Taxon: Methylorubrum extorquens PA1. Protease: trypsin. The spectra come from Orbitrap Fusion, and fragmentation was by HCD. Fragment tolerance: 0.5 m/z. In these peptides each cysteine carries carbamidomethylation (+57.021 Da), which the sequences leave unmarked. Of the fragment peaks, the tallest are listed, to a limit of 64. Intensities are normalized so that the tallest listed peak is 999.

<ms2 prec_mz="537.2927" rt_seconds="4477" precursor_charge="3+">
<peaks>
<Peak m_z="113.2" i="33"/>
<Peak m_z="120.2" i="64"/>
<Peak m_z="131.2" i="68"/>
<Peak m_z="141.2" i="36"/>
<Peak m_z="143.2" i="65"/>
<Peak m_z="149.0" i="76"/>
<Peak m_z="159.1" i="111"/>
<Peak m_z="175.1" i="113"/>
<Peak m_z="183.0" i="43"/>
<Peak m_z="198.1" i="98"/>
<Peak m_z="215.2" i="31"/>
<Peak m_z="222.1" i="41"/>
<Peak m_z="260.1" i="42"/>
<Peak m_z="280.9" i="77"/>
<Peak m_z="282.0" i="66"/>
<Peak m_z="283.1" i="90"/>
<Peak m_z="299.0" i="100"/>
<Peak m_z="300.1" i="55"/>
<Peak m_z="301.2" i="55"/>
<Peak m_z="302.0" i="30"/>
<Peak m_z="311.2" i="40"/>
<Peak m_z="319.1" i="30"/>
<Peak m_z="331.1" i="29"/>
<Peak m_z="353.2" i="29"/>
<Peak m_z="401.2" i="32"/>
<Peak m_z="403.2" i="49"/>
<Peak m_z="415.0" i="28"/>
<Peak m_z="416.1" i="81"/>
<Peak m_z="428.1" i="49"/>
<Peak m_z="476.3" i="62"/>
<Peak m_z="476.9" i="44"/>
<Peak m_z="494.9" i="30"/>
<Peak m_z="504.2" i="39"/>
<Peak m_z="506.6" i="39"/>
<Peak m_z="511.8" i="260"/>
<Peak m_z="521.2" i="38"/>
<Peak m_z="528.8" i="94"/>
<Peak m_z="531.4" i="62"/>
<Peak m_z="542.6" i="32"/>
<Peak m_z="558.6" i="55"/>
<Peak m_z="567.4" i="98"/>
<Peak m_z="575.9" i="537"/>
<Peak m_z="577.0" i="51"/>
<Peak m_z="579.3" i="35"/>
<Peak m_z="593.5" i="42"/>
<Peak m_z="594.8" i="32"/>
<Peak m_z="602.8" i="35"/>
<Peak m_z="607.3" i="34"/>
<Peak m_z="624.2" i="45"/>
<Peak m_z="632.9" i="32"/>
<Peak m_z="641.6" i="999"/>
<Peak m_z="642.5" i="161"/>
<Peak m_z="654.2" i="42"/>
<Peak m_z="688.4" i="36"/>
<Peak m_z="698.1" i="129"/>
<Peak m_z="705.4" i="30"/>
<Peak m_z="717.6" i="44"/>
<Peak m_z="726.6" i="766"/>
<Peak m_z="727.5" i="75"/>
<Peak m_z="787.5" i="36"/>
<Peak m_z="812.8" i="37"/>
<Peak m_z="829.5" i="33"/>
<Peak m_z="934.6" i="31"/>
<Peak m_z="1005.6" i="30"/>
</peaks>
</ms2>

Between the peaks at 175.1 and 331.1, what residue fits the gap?
The gap equals 156.0 and corresponds to arginine (R), which has a residue mass of 156.1.

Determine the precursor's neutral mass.
1608.856 Da, obtained as 3 × (m/z − 1.00728).

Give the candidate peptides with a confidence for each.
GTGIMQAFVFNLRR
Confidence: near certain

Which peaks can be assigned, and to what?
175.1 y1
331.1 y2
705.4 y5
476.3 y7++
511.8 y8++
575.9 y9++
641.6 y10++
698.1 y11++
726.6 y12++
159.1 b2
787.5 y6-NH3
198.1 b3-H2O
311.2 b4-H2O
131.2 a2
120.2 imm F